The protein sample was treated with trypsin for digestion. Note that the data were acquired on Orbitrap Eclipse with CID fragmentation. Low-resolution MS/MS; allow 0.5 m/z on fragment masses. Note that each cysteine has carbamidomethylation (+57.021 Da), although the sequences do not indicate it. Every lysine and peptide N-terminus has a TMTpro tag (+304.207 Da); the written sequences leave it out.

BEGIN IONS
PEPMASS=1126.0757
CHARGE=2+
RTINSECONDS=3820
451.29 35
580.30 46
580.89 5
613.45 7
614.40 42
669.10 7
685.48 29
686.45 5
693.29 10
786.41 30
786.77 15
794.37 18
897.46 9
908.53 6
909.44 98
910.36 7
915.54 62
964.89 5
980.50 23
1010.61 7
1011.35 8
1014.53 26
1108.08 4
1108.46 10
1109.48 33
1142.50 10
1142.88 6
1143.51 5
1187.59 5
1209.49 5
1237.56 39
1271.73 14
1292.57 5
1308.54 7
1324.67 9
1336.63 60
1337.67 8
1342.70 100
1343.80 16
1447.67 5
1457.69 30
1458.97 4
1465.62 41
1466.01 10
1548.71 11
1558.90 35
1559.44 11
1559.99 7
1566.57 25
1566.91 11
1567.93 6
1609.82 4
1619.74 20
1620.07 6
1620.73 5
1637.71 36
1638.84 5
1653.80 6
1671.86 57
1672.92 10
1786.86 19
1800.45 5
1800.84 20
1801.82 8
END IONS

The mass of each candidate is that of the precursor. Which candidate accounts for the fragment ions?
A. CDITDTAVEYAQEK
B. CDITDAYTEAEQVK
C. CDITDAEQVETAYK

CDITDAEQVETAYK, listed as C. Match counts for b and y ions: 12 for A, 15 for B and 25 for C.

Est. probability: 99%
Fragment assignments:
  451.29 y(1)
  580.30 b(2)
  614.40 y(2)
  685.48 y(3)
  686.45 y(3) 13C
  693.29 b(3)
  786.41 y(4)
  794.37 b(4)
  897.46 y(5)-H2O
  909.44 b(5)
  910.36 b(5) 13C
  915.54 y(5)
  980.50 b(6)
  1014.53 y(6)
  1109.48 b(7)
  1142.50 y(7)
  1209.49 a(8)
  1237.56 b(8)
  1271.73 y(8)
  1308.54 a(9)
  1324.67 y(9)-H2O
  1336.63 b(9)
  1337.67 b(9) 13C
  1342.70 y(9)
  1343.80 y(9) 13C
  1447.67 b(10)-H2O
  1457.69 y(10)
  1465.62 b(10)
  1548.71 b(11)-H2O
  1558.90 y(11)
  1566.57 b(11)
  1609.82 a(12)
  1619.74 b(12)-H2O
  1637.71 b(12)
  1638.84 b(12) 13C
  1653.80 y(12)-H2O
  1671.86 y(12)
  1672.92 y(12) 13C
  1786.86 y(13)
  1800.84 b(13)
  1801.82 b(13) 13C